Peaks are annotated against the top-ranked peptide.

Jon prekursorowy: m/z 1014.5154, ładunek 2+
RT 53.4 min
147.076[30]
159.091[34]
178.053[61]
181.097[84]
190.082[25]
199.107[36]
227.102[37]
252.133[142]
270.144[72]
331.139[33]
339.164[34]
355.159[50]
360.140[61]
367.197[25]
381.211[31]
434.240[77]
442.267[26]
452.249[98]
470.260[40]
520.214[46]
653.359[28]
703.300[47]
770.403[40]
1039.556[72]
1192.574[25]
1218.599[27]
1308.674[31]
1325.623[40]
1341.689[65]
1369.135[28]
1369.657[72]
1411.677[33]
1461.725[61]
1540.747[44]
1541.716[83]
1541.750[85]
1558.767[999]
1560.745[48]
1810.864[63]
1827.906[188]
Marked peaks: 159.091 W immonium; 181.097 int(PT-H2O); 190.082 y2; 199.107 int(PT); 252.133 int(PTA-H2O); 270.144 int(PTA); 331.139 int(SGW); 367.197 int(PTAP); 381.211 b4-H2O; 442.267 a5; 452.249 b5-H2O; 470.260 b5; 520.214 y5; 1192.574 y11; 1461.725 y14; 1540.747 y15-H2O; 1541.750 y15-NH3; 1558.767 y15; 1810.864 y18-NH3; 1827.906 y18
Call: SLPTAPPATGTKC[Carbamidomethyl]LISGWGN
Confidence: 90%
Modified residues: carbamidomethylation on C13
Molecular formula: C89H142N24O28S
Theoretical neutral mass: 2027.0146 Da
Error: +0.8 ppm
Protein match: Serine protease 1 (PRSS1, P07477)
Protein positions: 127-146
Species: Homo sapiens

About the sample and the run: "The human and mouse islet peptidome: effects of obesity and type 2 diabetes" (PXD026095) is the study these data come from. The study covers Homo sapiens and Mus musculus. Was there a digestion step? No, the peptides were measured without protease treatment. The spectra were recorded on Q Exactive.